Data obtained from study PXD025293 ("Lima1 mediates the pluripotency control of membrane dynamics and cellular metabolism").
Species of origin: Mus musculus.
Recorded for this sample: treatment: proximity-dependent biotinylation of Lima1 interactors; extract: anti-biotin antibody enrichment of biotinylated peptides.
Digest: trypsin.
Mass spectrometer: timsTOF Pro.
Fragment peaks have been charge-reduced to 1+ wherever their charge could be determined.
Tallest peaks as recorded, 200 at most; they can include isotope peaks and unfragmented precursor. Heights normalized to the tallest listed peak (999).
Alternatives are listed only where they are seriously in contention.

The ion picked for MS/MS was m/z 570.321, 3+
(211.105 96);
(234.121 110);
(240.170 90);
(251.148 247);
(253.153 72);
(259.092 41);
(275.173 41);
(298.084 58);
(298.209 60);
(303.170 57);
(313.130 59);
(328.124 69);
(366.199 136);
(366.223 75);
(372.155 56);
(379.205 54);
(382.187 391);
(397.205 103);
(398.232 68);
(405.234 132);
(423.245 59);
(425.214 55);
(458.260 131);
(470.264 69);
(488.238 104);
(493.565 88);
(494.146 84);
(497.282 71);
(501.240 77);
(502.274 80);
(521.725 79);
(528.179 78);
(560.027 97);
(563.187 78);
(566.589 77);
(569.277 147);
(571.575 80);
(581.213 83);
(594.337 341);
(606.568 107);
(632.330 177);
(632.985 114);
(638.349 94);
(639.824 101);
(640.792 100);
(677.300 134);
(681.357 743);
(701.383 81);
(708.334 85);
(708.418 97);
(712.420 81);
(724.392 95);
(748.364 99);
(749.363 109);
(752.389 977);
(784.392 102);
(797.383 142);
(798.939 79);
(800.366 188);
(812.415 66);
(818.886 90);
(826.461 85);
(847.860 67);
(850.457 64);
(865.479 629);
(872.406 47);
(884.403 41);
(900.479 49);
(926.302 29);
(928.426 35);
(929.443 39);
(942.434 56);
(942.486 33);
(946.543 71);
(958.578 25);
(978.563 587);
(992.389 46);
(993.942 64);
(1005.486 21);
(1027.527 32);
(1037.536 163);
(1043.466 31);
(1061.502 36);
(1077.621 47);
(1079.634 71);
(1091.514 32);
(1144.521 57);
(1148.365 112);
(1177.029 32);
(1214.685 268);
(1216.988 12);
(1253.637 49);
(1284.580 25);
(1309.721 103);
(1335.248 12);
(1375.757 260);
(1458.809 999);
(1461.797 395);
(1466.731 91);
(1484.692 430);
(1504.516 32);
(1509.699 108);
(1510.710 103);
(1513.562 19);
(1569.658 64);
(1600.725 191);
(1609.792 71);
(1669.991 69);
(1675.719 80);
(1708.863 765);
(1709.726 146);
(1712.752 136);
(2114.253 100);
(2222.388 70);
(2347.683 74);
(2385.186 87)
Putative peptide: IHPFHVLIALETYR
P(correct): 99%
Mods: none | Elemental formula: C82H125N21O19 | Monoisotopic mass: 1707.9461 Da | Matched intensity: 38% | Bonds covered: 7 of 13 | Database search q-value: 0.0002 | Protein's organism: Mus musculus | Order taken from the database: I1-H2, P3-F4, L10-R14
Peak annotations:
1458.809: y12
752.389: y6
681.357: y5
865.479: y7
978.563: y8
382.187: HPF internal
594.337: PFHVL internal
1214.685: y10
251.148: b2
632.330: b5
366.199: b6++
826.461: b7-H2O
497.282: FHVL internal
1077.621: y9